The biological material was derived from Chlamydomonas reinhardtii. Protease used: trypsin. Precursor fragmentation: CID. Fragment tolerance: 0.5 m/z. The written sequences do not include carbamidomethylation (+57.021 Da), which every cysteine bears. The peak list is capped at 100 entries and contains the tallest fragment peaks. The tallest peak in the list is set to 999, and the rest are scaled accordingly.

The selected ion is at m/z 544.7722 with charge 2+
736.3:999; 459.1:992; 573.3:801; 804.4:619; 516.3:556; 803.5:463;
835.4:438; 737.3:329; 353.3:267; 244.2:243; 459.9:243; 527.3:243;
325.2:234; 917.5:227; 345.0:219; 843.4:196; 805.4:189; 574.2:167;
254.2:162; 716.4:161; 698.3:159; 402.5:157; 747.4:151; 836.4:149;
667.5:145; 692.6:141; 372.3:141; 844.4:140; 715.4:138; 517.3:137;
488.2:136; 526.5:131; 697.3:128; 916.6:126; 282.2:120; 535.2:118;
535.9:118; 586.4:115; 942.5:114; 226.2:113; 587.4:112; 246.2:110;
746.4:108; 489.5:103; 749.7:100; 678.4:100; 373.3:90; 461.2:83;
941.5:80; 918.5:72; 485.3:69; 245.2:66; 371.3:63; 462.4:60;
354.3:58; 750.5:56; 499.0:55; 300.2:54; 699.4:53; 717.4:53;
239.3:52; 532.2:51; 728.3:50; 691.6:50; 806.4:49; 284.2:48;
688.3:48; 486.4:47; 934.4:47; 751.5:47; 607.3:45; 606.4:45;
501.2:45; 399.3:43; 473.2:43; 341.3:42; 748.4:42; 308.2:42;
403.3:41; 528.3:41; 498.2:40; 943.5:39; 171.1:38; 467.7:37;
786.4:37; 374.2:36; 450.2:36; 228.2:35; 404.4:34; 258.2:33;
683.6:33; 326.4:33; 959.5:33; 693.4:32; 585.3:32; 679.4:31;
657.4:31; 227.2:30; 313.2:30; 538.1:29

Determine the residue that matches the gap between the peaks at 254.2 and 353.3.
With a residue mass of 99.1, valine (V) matches the gap of 99.1.

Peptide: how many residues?
Residues: 10.

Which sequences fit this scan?
GPVVYPDDAR
Chance of being right: 99%

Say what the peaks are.
736.3 = y6; 573.3 = y5; 516.3 = b5; 835.4 = y7; 737.3 = y6 isotope; 353.3 = b4; 325.2 = a4; 843.4 = b8; 574.2 = y5 isotope; 254.2 = b3; 836.4 = y7 isotope; 517.3 = b5 isotope; 226.2 = a3; 246.2 = y2; 354.3 = b4 isotope; 728.3 = b7; 228.2 = y2-H2O; 585.3 = a6

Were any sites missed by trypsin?
Missed cleavages: none.

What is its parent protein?
non-specific serine/threonine protein kinase (CHLRE_11g467568v5, A0A2K3D7A2), residues 338 to 347.